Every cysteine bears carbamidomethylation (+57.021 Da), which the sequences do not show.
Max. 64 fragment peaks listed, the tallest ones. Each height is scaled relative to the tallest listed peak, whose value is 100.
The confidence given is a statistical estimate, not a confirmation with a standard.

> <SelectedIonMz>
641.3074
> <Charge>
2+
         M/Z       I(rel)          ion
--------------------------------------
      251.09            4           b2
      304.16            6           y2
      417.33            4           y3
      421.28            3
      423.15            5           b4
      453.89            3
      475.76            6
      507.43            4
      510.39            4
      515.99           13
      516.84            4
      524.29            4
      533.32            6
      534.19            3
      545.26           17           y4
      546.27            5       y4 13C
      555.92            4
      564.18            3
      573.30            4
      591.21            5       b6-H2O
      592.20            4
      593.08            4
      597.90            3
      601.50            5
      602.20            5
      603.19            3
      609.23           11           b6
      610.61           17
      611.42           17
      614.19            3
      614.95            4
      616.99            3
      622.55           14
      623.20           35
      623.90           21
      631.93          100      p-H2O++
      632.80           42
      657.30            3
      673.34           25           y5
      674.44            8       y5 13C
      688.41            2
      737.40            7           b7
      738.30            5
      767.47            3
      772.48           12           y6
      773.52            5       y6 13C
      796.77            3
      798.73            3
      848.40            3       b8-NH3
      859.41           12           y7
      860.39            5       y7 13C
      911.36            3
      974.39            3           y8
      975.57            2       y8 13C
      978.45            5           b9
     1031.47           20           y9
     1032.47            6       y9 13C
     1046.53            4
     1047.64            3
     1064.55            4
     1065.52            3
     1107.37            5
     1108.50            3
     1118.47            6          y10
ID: YSGDSVQQLER (prob. 99%)
Modifications: none | Formula: C53H84N16O21 | Calculated mass: 1280.5997 Da | Explained intensity: 49% | Bonds covered: 9 of 10 | Observed mass: 1280.600 Da

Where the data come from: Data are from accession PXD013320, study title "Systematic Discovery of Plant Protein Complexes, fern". The sample material stems from Ceratopteris richardii. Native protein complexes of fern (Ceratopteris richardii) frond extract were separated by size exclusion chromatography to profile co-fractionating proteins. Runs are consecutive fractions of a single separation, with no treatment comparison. The sample: run type: fraction series; material: frond extract; extract: native extract, size exclusion chromatography. The proteins underwent trypsin digestion. Note that the instrument was Orbitrap Fusion. Fragments were measured at unit resolution, so match them within 0.5 m/z.